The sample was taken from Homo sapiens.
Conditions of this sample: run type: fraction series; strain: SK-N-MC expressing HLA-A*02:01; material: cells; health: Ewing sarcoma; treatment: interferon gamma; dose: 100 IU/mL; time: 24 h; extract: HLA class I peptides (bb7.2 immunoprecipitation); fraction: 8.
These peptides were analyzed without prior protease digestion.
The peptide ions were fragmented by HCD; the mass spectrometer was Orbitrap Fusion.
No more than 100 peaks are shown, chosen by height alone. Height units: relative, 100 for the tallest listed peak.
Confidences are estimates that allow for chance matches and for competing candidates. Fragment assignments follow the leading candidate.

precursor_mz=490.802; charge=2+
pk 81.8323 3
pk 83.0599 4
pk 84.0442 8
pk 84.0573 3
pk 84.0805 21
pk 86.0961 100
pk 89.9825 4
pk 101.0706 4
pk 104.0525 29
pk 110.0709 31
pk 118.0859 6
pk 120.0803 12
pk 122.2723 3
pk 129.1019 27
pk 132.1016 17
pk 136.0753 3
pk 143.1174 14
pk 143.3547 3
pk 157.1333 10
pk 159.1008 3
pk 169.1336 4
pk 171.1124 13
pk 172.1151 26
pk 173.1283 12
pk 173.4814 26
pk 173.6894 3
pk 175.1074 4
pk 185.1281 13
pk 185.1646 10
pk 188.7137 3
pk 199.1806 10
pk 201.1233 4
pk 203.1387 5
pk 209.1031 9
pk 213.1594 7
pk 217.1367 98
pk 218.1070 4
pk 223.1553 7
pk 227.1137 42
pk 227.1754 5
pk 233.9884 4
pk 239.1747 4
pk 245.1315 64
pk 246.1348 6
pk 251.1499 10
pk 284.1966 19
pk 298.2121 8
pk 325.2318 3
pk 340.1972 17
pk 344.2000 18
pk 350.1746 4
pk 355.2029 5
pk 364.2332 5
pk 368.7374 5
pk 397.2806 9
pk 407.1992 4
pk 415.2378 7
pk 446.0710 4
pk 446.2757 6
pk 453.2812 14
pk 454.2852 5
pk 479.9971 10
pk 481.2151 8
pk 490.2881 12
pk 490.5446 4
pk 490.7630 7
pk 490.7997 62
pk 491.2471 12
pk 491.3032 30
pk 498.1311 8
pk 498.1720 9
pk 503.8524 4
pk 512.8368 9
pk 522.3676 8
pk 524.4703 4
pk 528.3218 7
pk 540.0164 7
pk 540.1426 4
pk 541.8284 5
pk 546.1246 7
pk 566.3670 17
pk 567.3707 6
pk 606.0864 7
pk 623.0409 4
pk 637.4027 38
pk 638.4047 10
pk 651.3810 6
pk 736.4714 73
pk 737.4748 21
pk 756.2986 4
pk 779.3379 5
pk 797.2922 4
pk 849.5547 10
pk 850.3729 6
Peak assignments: 227.1137 [y2 +HA], 340.1972 [y3 +I], 453.2812 [y4 +I], 566.3670 [y5 +I], 637.4027 [y6 +A], 736.4714 [y7 +V], 368.7374 [y7 2+], 849.5547 [y8 +L], 245.1315 [b2 +ML], 344.2000 [b3 +V], 415.2378 [b4 +A], 528.3218 [b5 +I], 446.2757 [b8 2+ +IIH], 209.1031 [y2-H2O], 217.1367 [a2], 490.7997 [precursor 2+], 143.1174 [int VA-CO], 157.1333 [int AI-CO], 171.1124 [int VA], 185.1281 [int AI], 185.1646 [int LV-CO], 199.1806 [int II-CO], 213.1594 [int LV], 223.1553 [int IH-CO], 227.1754 [int II], 251.1499 [int IH], 284.1966 [int LVA], 298.2121 [int AII], 364.2332 [int IIH], 397.2806 [int LVAI], 86.0961 [imm(L/I)], 104.0525 [imm(M)], 110.0709 [imm(H)], 246.1348 [b2 iso1], 454.2852 [y4 iso1], 491.3032 [precursor 2+ iso1], 567.3707 [y5 iso1], 638.4047 [y6 iso1], 737.4748 [y7 iso1]
Candidate peptides:
  MLVAIIIHA (0.99)
Mods: none | Theoretical neutral mass: 979.5889 Da | Bonds covered: 8 of 8 | Observed mass: 979.589 Da | Residues the ladder does not order: none